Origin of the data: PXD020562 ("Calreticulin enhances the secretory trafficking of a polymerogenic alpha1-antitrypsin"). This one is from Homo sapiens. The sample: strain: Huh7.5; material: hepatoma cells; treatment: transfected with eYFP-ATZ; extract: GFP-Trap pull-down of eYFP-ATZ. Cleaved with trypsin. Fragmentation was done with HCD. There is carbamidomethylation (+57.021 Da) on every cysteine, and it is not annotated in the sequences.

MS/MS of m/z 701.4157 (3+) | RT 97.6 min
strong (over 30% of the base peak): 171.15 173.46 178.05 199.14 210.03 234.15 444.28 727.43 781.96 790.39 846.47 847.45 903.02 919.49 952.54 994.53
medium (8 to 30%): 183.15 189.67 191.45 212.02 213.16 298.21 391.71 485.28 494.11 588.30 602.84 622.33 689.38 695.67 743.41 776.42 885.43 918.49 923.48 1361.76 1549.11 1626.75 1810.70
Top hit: VVVLEVQQRPQVPSVPISK (highly likely, 90%)
Mods: none | Molecular formula: C95H164N26O27 | Monoisotopic mass: 2101.2259 Da | Error: -0.3 ppm | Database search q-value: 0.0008 | Taxon: Homo sapiens
Annotation: 171.15 = a2, 199.14 = b2, 234.15 = y2, 298.21 = b3, 444.28 = y4, 727.43 = y7, 781.96 = y14^2+, 846.47 = y15^2+, 903.02 = y16^2+